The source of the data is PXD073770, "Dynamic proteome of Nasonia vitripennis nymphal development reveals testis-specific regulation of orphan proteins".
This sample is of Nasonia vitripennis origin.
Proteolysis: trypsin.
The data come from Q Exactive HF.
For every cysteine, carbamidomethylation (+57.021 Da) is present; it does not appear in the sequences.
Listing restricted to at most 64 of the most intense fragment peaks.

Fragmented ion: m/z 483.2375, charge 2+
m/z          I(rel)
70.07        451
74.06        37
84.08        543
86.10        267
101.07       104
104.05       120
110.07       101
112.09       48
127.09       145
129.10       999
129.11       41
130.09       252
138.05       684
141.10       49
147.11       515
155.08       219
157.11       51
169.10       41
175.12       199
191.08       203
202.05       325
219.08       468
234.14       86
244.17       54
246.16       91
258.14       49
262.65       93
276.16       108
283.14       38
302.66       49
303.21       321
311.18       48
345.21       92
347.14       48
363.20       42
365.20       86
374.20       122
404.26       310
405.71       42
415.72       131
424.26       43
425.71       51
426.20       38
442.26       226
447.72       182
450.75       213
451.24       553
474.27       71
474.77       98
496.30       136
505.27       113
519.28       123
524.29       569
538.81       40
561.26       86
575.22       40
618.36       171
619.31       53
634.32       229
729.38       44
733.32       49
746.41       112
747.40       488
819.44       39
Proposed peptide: AM(+15.99)LDDTRK
How sure: 99%
Mods: oxidation on M2 | Monoisotopic mass: 964.4648 Da | Intensity explained: 54% | Observed mass: 964.460 Da
Explained peaks: 74.06 imm. T, 84.08 imm. K-NH3, 86.10 imm. L/I, 104.05 imm. M, 112.09 imm. R-NH3, 129.10 y(1)-H2O, 129.11 imm. R, 130.09 y(1)-NH3, 147.11 y(1), 155.08 b(2)-CH4SO, 191.08 a(2), 219.08 b(2), 303.21 y(2), 365.20 y(6)-H2O^2, 374.20 y(6)^2, 404.26 y(3), 447.72 y(7)^2, 451.24 precursor-CH4SO^2, 519.28 y(4), 634.32 y(5), 729.38 y(6)-H2O, 747.40 y(6)
Probable co-eluting peptide: M(+15.99)AQLSDKR, 2+, precursor 482.75. Ions: 175.12 y(1), 347.14 b(3), 505.27 y(4), 618.36 y(5), 746.41 y(6)